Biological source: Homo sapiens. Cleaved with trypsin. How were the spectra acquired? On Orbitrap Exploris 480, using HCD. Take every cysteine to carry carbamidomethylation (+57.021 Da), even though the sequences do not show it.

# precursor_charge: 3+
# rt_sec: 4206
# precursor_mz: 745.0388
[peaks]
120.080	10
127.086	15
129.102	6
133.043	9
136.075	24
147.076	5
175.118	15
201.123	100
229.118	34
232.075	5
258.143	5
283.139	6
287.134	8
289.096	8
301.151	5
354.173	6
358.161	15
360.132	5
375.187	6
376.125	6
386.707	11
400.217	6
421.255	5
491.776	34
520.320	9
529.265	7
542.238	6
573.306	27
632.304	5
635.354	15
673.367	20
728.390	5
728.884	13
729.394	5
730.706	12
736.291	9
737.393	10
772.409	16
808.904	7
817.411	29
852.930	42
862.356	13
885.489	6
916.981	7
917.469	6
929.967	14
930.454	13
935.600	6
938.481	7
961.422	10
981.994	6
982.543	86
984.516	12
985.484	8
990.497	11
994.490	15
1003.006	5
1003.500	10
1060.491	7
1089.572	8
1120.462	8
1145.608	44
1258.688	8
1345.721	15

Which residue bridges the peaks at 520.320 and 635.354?
Taking the difference yields 115.034, in agreement with aspartate (D), residue mass 115.027.

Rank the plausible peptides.
DIEK(+43.01)ACQSIYPLHDVFVR
Reliability: 90%

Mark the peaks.
175.118 is y1, 421.255 is y3, 520.320 is y4, 635.354 is y5, 772.409 is y6, 386.707 is y6++, 885.489 is y7, 982.543 is y8, 491.776 is y8++, 1145.608 is y9, 573.306 is y9++, 1258.688 is y10, 1345.721 is y11, 673.367 is y11++, 737.393 is y12++, 817.411 is y13++, 852.930 is y14++, 938.481 is y15++, 1003.006 is y16++, 229.118 is b2, 358.161 is b3, 529.265 is b4, 728.390 is y12-H2O++, 728.884 is y12-NH3++, 808.904 is y13-NH3++, 929.967 is y15-NH3++, 994.490 is y16-NH3++, 201.123 is a2, 232.075 is int. AC, 283.139 is int. EK(+43.01)-H2O, 289.096 is int. CQ, 301.151 is int. EK(+43.01), 360.132 is int. ACQ, 376.125 is int. CQS, 120.080 is imm. F, 133.043 is imm. C(cam), 136.075 is imm. Y, 1003.500 is y16++ isotope

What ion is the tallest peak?
The peak at m/z 201.123 comes from a2, that is, the first 2 residues (DI), charge 1+, minus CO.

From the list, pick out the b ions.
b2, b3 and b4.

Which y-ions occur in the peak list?
y1, y3, y4, y5, y6, y7, y8, y9, y10, y11, y12, y13, y14, y15 and y16.